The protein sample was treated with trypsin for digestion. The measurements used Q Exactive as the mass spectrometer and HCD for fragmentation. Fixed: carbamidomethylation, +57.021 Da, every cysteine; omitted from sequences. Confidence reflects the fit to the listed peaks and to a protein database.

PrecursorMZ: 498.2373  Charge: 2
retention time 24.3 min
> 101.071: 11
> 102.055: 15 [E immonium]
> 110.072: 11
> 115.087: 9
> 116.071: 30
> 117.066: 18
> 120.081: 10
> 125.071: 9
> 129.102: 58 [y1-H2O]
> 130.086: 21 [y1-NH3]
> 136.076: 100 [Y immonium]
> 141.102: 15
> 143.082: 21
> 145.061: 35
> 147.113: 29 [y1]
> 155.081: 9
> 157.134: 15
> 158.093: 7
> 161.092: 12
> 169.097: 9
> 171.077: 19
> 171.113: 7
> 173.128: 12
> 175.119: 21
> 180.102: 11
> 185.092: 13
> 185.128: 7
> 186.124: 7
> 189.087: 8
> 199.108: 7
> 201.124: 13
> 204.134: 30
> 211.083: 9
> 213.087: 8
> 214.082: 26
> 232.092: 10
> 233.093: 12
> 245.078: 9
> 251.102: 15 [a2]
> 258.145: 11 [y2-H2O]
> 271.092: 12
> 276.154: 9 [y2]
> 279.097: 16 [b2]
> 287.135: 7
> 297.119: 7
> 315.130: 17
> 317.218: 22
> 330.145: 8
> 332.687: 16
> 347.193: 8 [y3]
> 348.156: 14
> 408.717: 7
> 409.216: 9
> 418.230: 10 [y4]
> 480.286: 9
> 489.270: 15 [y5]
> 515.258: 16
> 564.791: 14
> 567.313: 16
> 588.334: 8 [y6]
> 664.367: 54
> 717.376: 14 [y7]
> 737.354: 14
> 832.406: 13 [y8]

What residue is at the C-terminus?
Lysine, symbol K.

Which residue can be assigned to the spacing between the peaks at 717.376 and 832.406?
With a residue mass of 115.027, aspartate (D) matches the gap of 115.030.

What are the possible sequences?
YDEVAAAEK (99%)

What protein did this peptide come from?
Uncharacterized protein (D9Q98_002064, A0A9D4Z0W6), residues 170 to 178.